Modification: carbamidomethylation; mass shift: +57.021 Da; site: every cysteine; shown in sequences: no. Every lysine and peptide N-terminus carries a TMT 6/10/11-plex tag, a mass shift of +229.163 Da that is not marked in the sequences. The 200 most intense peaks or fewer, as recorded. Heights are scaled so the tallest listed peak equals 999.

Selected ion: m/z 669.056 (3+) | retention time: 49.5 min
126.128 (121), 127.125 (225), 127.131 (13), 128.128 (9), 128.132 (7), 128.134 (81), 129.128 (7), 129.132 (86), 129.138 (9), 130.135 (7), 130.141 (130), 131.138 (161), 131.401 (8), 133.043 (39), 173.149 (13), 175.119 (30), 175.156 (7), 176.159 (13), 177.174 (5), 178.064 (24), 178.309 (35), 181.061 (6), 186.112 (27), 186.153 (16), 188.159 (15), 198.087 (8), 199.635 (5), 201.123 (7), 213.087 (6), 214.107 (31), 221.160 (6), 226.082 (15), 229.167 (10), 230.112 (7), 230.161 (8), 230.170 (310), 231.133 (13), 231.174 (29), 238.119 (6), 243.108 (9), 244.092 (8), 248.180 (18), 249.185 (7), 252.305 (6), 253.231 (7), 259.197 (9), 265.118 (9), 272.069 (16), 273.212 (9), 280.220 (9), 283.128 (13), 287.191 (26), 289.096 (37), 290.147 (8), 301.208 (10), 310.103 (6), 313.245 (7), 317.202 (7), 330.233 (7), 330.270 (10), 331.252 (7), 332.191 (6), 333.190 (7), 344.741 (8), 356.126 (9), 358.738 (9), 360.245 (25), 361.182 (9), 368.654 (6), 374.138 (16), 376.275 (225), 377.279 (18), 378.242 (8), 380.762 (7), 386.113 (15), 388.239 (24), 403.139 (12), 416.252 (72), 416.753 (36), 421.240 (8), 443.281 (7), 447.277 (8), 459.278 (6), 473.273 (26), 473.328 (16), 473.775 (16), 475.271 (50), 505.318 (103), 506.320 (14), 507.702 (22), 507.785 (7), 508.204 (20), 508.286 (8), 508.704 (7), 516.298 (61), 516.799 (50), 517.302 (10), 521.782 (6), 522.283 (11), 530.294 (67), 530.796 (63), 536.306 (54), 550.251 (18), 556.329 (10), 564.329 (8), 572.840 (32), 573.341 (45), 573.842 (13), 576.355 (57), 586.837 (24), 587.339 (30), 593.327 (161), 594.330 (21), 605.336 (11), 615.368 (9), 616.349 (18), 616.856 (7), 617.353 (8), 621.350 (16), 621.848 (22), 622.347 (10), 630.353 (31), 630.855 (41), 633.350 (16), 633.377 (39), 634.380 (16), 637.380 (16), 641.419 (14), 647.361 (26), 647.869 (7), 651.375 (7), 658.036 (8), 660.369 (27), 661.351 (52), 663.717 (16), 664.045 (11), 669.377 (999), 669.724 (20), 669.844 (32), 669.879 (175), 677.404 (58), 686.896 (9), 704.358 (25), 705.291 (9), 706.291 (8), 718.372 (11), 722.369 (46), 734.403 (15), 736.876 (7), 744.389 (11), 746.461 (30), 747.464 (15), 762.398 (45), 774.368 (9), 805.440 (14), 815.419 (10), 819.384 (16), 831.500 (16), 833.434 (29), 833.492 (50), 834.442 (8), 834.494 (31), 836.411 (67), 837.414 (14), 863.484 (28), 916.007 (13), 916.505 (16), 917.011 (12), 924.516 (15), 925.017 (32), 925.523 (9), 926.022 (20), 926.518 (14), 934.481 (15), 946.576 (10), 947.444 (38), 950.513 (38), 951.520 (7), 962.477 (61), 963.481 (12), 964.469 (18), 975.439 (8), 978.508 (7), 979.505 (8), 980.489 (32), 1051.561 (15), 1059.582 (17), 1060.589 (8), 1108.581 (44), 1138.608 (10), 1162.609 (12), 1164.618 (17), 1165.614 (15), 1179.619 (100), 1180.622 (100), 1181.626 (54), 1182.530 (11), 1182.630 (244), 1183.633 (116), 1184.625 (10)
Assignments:
- 376.275: y1
- 505.318: y2
- 633.377: y3
- 746.461: y4
- 833.492: y5
- 946.576: y6
- 358.738: b2²⁺
- 831.500: b3
- 416.252: b3²⁺
- 473.273: b4²⁺
- 1059.582: b5
- 530.294: b5²⁺
- 586.837: b6²⁺
- 630.353: b7²⁺
- 686.896: b8²⁺
- 615.368: y3-H2O
- 616.349: y3-NH3
- 521.782: b5-NH3²⁺
- 621.350: b7-H2O²⁺
- 230.170: cleaved tag
- 126.128: reporter ion
- 127.125: reporter ion
- 127.131: reporter ion
- 128.128: reporter ion
- 128.132: reporter ion
- 128.134: reporter ion
- 129.128: reporter ion
- 129.132: reporter ion
- 129.138: reporter ion
- 130.135: reporter ion
- 130.141: reporter ion
- 131.138: reporter ion
- 231.174: cleaved tag+i
- 377.279: y1+i
- 416.753: b3²⁺+i
- 473.775: b4²⁺+i
- 506.320: y2+i
- 530.796: b5²⁺+i
- 587.339: b6²⁺+i
- 617.353: y3-NH3+i
- 621.848: b7-H2O²⁺+i
- 622.347: b7-H2O²⁺+2i
- 630.855: b7²⁺+i
- 634.380: y3+i
- 747.464: y4+i
- 834.494: y5+i
- 1060.589: b5+i
Best match: KEDNNLSLQEK, near certain
Elemental formula: C78[13C]12H152N19[15N]3O28
Monoisotopic mass: 2004.1460 Da
Cleavages seen: 9 of 10
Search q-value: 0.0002
Protein: Ras GTPase-activating-like protein IQGAP1 (Iqgap1, Q9JKF1)
Observed mass: 2004.146 Da
Specificity: one end was not made by the enzyme

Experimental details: The sample analysed here came from Mus musculus. Experimental condition: material: jejunal tissue. The proteins were cleaved with trypsin. The measurements used Orbitrap Fusion Lumos as the mass spectrometer and HCD for fragmentation.